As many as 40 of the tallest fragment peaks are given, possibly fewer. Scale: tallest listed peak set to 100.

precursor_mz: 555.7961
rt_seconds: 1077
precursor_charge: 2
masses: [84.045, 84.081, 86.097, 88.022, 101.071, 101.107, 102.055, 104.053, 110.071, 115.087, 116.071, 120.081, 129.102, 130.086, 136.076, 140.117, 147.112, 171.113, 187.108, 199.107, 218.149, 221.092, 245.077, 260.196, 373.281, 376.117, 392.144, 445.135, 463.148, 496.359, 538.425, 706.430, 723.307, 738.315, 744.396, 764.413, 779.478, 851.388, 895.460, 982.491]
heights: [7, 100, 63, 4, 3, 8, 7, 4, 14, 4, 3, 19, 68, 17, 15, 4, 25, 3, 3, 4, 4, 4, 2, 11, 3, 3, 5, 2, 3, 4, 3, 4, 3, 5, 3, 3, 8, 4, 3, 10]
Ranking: {"KSMDEFLLK": "99%"}
Mods: none
Calculated monoisotopic mass: 1109.5791 Da
Precursor error: -1.3 ppm
Share of listed intensity explained: 81%
Bond coverage: 6 of 8
Taxon: Homo sapiens
Neutral mass: 1109.578 Da
Order not shown by the fragments: D4-F6
Fragment annotation:
m/z 84.081: immonium K-17
m/z 129.102: y1-18
m/z 86.097: immonium L/I
m/z 147.112: y1
m/z 120.081: immonium F
m/z 130.086: y1-17
m/z 260.196: y2
m/z 982.491: y8
m/z 101.107: a1
m/z 84.045: immonium E-18
m/z 102.055: immonium E
m/z 738.315: b6
m/z 392.144: DEF internal
m/z 104.053: immonium M
m/z 199.107: b2-17
m/z 851.388: b7
m/z 895.460: y7
m/z 373.281: y3
m/z 463.148: SMDE internal
m/z 764.413: y6
m/z 376.117: MDE internal

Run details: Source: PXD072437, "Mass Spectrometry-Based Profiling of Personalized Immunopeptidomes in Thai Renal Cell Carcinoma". Source species: Homo sapiens. Tissue pulverised and lysed; HLA class I complexes immunopurified with W6/32 antibody on Protein G; peptides eluted in 10% acetic acid; offline RP-HPLC into 11 pooled fractions; nano LC-MS/MS on Q Exactive, label-free. Recorded for this sample: material: kidney tumour tissue; clinical group: renal cell carcinoma; extract: HLA class I immunopeptides (W6/32 immunoprecipitation); fraction: 4. Data were acquired on peptides that had not been treated with a protease. Data acquired on Q Exactive HF.